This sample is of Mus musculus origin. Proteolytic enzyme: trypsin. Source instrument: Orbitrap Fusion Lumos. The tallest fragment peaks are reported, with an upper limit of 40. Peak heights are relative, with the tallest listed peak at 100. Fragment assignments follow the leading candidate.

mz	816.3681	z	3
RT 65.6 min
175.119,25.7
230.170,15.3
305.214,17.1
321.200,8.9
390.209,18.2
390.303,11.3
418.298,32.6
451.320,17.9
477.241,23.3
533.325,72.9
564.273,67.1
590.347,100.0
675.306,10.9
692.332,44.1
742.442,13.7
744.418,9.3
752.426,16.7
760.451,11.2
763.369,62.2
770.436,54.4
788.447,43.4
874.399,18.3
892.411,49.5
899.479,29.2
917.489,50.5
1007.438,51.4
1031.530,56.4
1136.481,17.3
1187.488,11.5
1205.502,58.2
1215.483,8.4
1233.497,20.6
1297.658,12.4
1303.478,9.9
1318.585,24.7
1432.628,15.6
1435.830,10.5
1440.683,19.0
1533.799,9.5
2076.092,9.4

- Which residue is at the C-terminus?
  That is arginine (R).

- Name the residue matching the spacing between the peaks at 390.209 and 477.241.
  The two peaks differ by 87.032; this matches serine (S), residue mass 87.032.

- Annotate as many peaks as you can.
    175.12 y1 +R
  390.21 y3 +SQ
  477.24 y4 +S
  564.27 y5 +S
  692.33 y6 +Q
  763.37 y7 +A
  892.41 y8 +E
  1007.44 y9 +D
  1136.48 y10 +E
  1303.48 y11 +S[Phospho]
  418.30 b1 +[TMTpro]-L
  533.33 b2 +D
  590.35 b3 +G
  788.45 b5 +PT
  917.49 b6 +E
  1031.53 b7 +N
  675.31 y6-NH3
  874.40 y8-H2O
  1205.50 y11-H3PO4
  1318.59 y12-H3PO4
  1432.63 y13-H3PO4
  770.44 b5-H2O
  899.48 b6-H2O
  390.30 a1
  760.45 a5
  305.21 tag ion

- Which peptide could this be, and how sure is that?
  [TMTpro]-LDGPTENIS[Phospho]EDEAQSSSQR
Assignment confidence: 99%

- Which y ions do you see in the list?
  y1, y3, y4, y5, y6, y7, y8, y9, y10 and y11.

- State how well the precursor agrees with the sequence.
  The calculated m/z equals 816.3680; accordingly, the error equals +0.1 ppm.

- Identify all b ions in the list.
  b1, b2, b3, b5, b6 and b7.